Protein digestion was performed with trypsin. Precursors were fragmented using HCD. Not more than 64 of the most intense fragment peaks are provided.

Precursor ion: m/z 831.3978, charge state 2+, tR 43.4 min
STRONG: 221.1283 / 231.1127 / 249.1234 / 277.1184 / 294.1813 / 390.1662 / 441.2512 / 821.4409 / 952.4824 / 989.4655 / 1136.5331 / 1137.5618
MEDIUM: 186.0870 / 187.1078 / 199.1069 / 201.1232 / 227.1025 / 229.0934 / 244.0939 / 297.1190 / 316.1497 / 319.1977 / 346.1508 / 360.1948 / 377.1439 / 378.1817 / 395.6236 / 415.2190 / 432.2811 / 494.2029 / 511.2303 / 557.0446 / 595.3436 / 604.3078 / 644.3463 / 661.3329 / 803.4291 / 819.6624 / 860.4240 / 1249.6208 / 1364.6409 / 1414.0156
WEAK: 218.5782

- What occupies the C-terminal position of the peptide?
  K, that is, lysine.

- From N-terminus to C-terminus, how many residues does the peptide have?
  The peptide has 14 residues.

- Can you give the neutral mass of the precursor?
  By the relation M = (m/z − 1.00728) × 2, M is 1660.781 Da.

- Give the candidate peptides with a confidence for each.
  FTFEGQMPEYLTAK
How sure: very high

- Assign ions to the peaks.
  186.0870 = internal-GQ; 199.1069 = internal-PE-CO; 201.1232 = y2-NH3; 221.1283 = a2; 227.1025 = internal-PE; 231.1127 = b2-H2O; 249.1234 = b2; 277.1184 = internal-FE; 319.1977 = y3; 378.1817 = b3-H2O; 390.1662 = internal-PEY; 432.2811 = y4; 595.3436 = y5; 803.4291 = y7-H2O; 821.4409 = y7; 952.4824 = y8; 1137.5618 = y10

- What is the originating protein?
  3-isopropylmalate dehydratase, large subunit, putative (CT0614, Q8KER8), residues 168 to 181.